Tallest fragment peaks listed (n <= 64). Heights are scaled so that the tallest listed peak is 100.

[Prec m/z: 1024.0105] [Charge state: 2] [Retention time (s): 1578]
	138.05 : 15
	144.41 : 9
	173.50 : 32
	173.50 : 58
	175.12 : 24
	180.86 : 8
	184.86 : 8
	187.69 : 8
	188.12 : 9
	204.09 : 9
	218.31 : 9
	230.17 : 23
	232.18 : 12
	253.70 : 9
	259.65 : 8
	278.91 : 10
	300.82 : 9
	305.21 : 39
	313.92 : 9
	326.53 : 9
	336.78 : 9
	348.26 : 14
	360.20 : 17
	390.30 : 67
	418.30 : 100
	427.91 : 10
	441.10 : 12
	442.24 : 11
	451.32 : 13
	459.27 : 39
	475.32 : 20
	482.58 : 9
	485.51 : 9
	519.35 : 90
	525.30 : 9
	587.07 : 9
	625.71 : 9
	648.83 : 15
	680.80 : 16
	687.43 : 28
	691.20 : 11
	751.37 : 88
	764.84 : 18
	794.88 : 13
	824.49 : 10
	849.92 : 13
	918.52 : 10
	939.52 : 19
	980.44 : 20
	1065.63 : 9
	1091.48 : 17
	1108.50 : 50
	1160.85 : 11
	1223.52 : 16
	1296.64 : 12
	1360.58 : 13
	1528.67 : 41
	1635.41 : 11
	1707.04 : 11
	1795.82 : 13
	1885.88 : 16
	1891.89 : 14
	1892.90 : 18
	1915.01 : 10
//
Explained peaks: 175.12 -> y1 +R | 360.20 -> y3 +GQ | 459.27 -> y4 +V | 751.37 -> y6 +YE | 980.44 -> y8 +ND | 1108.50 -> y9 +Q | 1223.52 -> y10 +D | 1360.58 -> y11 +H | 680.80 -> y11^2 | 1528.67 -> y13 +PA | 764.84 -> y13^2 | 418.30 -> b1 +[TMTpro]-I | 519.35 -> b2 +T | 687.43 -> b4 +PA | 824.49 -> b5 +H | 939.52 -> b6 +D | 1296.64 -> b9 +QND | 648.83 -> b9^2 | 794.88 -> b11^2 +YE | 442.24 -> y4-NH3 | 1091.48 -> y9-NH3 | 390.30 -> a1 | 305.21 -> tag ion
Call: [TMTpro]-ITPAHDQNDYEVGQR (secure)
Theoretical neutral mass: 2046.0091 Da; Share of listed intensity explained: 59%; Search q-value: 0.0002; Order not fixed by the main ion series: P3-A4, N8-D9, Y10-E11, G13-Q14

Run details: Sample from Rattus norvegicus. Conditions of this sample: material: whole brain. Proteolysis: trypsin. Mass spectrometer: Orbitrap Fusion. Fragmentation method: HCD.